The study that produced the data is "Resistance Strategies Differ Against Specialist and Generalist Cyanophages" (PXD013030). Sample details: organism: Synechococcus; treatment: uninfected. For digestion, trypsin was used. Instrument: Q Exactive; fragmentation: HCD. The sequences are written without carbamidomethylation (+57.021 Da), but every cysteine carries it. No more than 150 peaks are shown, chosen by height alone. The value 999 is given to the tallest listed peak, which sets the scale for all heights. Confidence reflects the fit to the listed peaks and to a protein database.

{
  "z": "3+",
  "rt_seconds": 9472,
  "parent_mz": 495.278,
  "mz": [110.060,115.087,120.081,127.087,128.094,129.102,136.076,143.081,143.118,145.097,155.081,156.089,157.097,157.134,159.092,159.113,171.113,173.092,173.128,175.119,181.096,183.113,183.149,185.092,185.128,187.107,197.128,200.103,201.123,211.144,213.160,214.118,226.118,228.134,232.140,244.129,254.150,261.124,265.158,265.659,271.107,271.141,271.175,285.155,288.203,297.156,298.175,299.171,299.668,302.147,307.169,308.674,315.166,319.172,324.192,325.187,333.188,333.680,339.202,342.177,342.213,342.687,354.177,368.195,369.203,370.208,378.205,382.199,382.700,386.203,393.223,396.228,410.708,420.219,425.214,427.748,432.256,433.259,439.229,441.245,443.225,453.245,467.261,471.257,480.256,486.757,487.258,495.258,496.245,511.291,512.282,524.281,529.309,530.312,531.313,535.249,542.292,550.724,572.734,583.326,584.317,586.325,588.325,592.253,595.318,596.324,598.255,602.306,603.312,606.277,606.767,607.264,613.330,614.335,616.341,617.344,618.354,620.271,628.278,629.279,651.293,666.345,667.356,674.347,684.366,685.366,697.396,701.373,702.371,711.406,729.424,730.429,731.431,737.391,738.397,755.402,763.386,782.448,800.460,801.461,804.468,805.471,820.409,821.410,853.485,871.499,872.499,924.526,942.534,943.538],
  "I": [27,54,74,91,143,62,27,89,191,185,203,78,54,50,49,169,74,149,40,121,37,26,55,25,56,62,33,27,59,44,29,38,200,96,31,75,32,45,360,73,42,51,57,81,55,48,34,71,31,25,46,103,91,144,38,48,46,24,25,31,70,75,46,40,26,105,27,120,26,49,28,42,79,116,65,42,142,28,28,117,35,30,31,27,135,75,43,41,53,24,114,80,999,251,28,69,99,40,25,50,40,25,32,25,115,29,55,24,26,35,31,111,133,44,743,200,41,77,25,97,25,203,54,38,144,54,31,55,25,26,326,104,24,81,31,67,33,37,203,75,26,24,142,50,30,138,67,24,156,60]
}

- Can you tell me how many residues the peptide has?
  Its length is 17 residues.

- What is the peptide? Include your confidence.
  ATAAAGVAAALSPLSGR [99%]

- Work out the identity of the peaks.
  529.309 = y5, 616.341 = y6, 265.158 = y5^2, 729.424 = y7, 530.312 = y5 13C, 155.081 = b2-H2O, 800.460 = y8, 226.118 = b3-H2O, 617.344 = y6 13C, 143.118 = VA-CO internal, 145.097 = a2, 942.534 = y10, 173.092 = b2, 684.366 = b9, 319.172 = y3, 432.256 = y4, 871.499 = y9, 613.330 = b8, 175.119 = y1, 595.318 = b8-H2O, 512.282 = y5-NH3, 730.429 = y7 13C, 308.674 = y6^2, 542.292 = b7, 228.134 = AGV internal, 315.166 = b4, 143.081 = AA internal, 737.391 = b10-H2O, 524.281 = b7-H2O, 801.461 = y8 13C, 244.129 = b3, 171.113 = VA internal, 265.659 = y5^2 13C, 299.171 = AAGV internal, 872.499 = y9 13C, 755.402 = b10, 425.214 = b6-H2O, 129.102 = GV-CO internal, 943.538 = y10 13C, 201.123 = LS internal, 185.128 = AL internal, 183.149 = PL-CO internal, 157.097 = GV internal, 115.087 = AA-CO internal, 685.366 = b9 13C, 271.141 = AAAG internal, 157.134 = AL-CO internal, 386.203 = b5, 297.156 = b4-H2O, 211.144 = PL internal, 614.335 = b8 13C, 173.128 = LS-CO internal, 368.195 = b5-H2O, 214.118 = AAA internal, 782.448 = y8-H2O, 443.225 = b6, 298.175 = LSP internal, 232.140 = y2, 738.397 = b10-H2O 13C, 299.668 = y6-H2O^2, 853.485 = y9-H2O, 596.324 = b8-H2O 13C, 531.313 = y5 13C2, 433.259 = y4 13C, 200.103 = AAG internal, 183.113 = LS-H2O internal, 302.147 = y3-NH3, 185.092 = SP internal, 731.431 = y7 13C2, 924.526 = y10-H2O
Probable co-eluting peptide: GREALGLLAEADLR (3+, m/z 495.28): 288.203 = y2, 584.317 = b6, 603.312 = y5, 674.347 = y6, 697.396 = b7